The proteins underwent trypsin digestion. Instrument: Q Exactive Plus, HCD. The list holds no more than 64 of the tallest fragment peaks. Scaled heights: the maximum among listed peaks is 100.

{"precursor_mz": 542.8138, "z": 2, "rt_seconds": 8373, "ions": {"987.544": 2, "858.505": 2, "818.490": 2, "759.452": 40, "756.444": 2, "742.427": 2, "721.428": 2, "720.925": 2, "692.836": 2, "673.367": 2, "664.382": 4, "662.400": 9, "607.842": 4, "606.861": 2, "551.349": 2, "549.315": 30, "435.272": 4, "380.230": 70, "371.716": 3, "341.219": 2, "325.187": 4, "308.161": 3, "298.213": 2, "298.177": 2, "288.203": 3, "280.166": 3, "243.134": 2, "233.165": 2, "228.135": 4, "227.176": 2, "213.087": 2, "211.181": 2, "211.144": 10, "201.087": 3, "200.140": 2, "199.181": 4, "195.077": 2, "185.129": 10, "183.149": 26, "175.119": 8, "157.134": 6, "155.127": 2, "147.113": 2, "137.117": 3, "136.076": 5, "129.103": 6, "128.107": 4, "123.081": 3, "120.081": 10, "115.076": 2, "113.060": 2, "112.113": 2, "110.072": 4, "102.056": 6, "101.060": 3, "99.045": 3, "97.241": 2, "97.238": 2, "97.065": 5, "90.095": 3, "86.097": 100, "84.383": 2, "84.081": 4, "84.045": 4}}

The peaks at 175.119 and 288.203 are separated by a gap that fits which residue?
Between the peaks lies a gap of 113.084, matching leucine or isoleucine (L/I), for which the residue mass is 113.084.

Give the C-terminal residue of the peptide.
R = arginine.

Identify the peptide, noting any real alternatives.
1. (-17.03)-QTIPINFIR 99%

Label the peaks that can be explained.
84.045: a1, 86.097: L/I immonium, 120.081: F immonium, 175.119: y1, 183.149: int IP-CO, 195.077: b2-H2O, 200.140: int IN-CO, 211.144: int IP, 213.087: b2, 228.135: int IN, 288.203: y2, 298.177: a3, 308.161: b3-H2O, 325.187: int PIN, 371.716: y6-NH3^2+, 380.230: y6^2+, 435.272: y3, 549.315: y4, 662.400: y5, 742.427: y6-NH3, 759.452: y6

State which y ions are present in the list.
y1, y2, y3, y4, y5 and y6.

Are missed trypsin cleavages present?
No site was missed.

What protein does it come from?
Protein kinase shaggy (sgg, P18431), residues 149 to 157 (shared; other genes: 2).